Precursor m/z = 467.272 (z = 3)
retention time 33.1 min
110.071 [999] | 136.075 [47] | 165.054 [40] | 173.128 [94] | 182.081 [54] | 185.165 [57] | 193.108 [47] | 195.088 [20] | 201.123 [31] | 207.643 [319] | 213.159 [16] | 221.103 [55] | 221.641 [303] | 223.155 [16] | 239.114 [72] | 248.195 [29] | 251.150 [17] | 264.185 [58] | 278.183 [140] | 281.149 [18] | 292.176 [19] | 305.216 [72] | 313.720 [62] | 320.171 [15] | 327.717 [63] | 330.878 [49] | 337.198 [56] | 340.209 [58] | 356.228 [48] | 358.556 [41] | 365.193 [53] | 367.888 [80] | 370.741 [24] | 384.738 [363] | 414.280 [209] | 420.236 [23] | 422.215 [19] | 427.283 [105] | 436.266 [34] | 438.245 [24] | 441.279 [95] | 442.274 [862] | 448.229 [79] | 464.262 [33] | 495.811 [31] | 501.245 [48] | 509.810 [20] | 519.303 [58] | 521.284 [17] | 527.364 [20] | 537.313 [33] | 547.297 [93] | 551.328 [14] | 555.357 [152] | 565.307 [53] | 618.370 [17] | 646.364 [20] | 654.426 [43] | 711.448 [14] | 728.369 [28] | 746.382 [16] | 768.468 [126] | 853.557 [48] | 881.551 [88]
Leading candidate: (tmtpro)-HLVGGLHTVY [99%]
Modifications: a TMTpro tag on the N-terminus
Matched intensity: 73%
Precursor neutral mass: 1398.794 Da
Cleavage: one end was not made by the enzyme
Residues the ladder does not order: none
Labelled peaks: 110.07 [Imm-H] | 136.08 [Imm-Y] | 173.13 [TV-CO internal] | 182.08 [y1] | 185.17 [LV-CO internal] | 201.12 [TV internal] | 213.16 [LV internal] | 221.10 [HT-H2O internal] | 221.64 [b1++] | 223.16 [LH-CO internal] | 239.11 [HT internal] | 251.15 [LH internal] | 278.18 [b2++] | 281.15 [y2] | 305.22 [tag ion] | 327.72 [b3++] | 356.23 [b4++] | 365.19 [GGLH internal] | 384.74 [b5++] | 414.28 [a1] | 441.28 [b6++] | 442.27 [b1] | 501.25 [y4-H2O] | 509.81 [b7++] | 527.36 [a2] | 551.33 [b8-H2O++] | 555.36 [b2] | 654.43 [b3] | 711.45 [b4] | 728.37 [y7-H2O] | 746.38 [y7] | 768.47 [b5] | 853.56 [a6] | 881.55 [b6]

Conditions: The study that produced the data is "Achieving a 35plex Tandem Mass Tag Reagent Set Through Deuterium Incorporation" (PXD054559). The sample comes from Homo sapiens. Enzyme used for proteolysis: trypsin. Fragmentation type: HCD.